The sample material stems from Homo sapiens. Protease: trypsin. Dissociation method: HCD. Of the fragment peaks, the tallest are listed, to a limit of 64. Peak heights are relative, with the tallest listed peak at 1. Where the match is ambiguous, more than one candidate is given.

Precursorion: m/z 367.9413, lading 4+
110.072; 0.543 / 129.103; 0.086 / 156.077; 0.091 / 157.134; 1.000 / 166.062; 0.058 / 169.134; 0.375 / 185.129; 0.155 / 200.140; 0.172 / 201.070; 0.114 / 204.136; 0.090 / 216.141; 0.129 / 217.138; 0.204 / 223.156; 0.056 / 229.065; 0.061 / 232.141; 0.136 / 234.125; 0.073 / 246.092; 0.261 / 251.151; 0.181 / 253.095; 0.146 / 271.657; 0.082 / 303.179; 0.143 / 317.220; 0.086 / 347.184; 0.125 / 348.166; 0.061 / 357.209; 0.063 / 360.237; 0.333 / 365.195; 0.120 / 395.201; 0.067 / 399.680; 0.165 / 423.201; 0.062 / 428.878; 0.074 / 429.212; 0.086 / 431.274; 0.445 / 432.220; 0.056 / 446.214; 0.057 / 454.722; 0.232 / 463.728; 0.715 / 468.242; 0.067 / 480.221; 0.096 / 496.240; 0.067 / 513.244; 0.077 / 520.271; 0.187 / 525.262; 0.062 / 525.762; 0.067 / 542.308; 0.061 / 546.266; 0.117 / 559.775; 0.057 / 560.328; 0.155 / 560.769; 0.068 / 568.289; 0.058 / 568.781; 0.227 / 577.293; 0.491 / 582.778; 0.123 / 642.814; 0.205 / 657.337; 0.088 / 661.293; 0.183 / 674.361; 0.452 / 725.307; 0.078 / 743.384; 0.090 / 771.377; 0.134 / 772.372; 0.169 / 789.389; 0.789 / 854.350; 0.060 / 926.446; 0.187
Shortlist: {"ALMNLHN(deam)NEAGRK": "98%"}
PTMs: deamidation on N7
Calculated mass: 1467.7252 Da
Error: +7.4 ppm
Intensity explained: 70%
Cleavages seen: 8 of 12
Taxon: Homo sapiens
Matched peaks: H immonium (110.072) | y1-H2O (129.103) | a2 (157.134) | b2 (185.129) | y4++ (216.141) | internal-LH-CO (223.156) | internal-MN (246.092) | internal-LH (251.151) | internal-HN(deam) (253.095) | y5-H2O++ (271.657) | y9+++ (347.184) | y3 (360.237) | internal-NLH (365.195) | y7++ (395.201) | y11+++ (428.878) | y11+++ isotope (429.212) | y4 (431.274) | b8-H2O++ (446.214) | y8-H2O++ (454.722) | y8++ (463.728) | internal-NLHN(deam) (480.221) | internal-MNLH (496.240) | y9++ (520.271) | y5-H2O (542.308) | y10-H2O++ (568.289) | y10-NH3++ (568.781) | y10++ (577.293) | y11++ (642.814) | y6-NH3 (657.337) | y6 (674.361) | y7-H2O (771.377) | y7 (789.389) | y8 (926.446)